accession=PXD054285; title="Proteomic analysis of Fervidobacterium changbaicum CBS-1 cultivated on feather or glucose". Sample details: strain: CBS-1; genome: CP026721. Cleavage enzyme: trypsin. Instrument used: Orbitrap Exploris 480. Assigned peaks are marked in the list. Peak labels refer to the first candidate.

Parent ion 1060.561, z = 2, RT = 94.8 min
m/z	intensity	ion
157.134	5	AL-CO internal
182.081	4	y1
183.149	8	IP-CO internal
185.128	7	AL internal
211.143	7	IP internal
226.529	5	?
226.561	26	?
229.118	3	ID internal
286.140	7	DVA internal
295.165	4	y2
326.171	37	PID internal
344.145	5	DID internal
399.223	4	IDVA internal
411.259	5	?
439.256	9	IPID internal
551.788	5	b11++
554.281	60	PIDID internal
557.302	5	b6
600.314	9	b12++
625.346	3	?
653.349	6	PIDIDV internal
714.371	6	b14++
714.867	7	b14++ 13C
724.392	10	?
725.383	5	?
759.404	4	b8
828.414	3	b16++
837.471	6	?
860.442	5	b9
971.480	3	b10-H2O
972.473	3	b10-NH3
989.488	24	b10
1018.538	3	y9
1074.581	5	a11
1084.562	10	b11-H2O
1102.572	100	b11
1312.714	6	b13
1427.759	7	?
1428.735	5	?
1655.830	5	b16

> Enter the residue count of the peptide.
Residues: 20.

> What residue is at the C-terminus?
Tyrosine (Y)

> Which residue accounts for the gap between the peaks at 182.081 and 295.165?
The step is 113.084; leucine or isoleucine (L/I) has residue mass 113.084 and matches it.

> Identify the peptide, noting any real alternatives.
KASAAQTTTEIPIDIDVALY (prob. 0.99)

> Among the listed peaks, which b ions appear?
b6, b8, b9, b10, b11, b12, b13, b14 and b16.

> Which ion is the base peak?
m/z 1102.572 is b11: the first 11 residues (KASAAQTTTEI), charge 1+.